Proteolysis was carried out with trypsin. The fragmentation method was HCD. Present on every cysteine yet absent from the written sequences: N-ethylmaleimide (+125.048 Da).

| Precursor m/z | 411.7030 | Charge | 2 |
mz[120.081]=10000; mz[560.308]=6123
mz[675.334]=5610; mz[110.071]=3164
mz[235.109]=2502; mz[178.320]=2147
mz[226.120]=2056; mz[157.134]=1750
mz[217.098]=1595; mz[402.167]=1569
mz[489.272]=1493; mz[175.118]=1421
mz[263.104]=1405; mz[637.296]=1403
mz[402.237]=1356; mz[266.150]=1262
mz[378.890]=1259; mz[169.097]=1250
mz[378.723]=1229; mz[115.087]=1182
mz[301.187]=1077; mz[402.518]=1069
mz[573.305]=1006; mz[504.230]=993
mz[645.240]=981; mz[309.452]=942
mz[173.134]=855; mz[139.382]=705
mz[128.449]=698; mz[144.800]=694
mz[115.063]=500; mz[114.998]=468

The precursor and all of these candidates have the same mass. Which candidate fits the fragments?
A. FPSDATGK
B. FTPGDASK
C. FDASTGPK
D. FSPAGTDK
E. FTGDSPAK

FDASTGPK, candidate C. b and y ions matched: 1 for A, 1 for B, 6 for C, 2 for D and 2 for E.

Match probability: 0.99
What each peak is: y3 at 301.187, y4 at 402.237, y5 at 489.272, y6 at 560.308, y7 at 675.334, b2 at 263.104, a2 at 235.109, immonium F at 120.081